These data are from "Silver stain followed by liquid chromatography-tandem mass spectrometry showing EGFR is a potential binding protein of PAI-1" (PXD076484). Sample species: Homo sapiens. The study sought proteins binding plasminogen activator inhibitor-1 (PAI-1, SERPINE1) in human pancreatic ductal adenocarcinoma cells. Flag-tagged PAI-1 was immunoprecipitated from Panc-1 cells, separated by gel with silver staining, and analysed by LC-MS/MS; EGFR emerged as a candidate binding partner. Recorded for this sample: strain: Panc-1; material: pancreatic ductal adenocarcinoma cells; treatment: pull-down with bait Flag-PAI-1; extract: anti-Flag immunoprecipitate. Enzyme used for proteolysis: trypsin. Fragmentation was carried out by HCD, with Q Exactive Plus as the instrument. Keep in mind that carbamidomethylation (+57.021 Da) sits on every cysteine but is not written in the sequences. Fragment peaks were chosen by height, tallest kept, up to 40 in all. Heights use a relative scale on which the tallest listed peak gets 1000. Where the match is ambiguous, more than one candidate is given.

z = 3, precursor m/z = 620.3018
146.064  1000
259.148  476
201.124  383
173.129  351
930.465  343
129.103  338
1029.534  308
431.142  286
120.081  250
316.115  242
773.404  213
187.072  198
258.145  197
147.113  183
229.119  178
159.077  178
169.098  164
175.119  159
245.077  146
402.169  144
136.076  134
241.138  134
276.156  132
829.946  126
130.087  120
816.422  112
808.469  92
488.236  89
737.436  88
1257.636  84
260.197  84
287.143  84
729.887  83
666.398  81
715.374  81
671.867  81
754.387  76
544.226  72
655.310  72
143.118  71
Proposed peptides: {"[+26.0157]-M[+15.9949]LDAEDIVNTARPDEK": 0.90}
Mass error: +3.1 ppm | Bonds covered: 10 of 15 | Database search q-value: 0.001 | Protein: Alpha-actinin-4 (ACTN4, O43707) | Protein positions: 240-255 | Organism: Homo sapiens | Residues whose order the peaks leave open: M1-L2, A4-E5, D6-I7, A11-R12, P13-D14
Fragment assignments:
129.103,y1-18
130.087,y1-17
146.064,a1
147.113,y1
159.077,internal DA-28
187.072,internal DA
201.124,internal LD-28
229.119,internal LD
245.077,internal ED
258.145,y2-18
259.148,a2
276.156,y2
287.143,b2
316.115,internal DAE
402.169,b3
431.142,internal DAED
488.236,y4
715.374,y6
816.422,y7
930.465,y8
1029.534,y9
1257.636,y11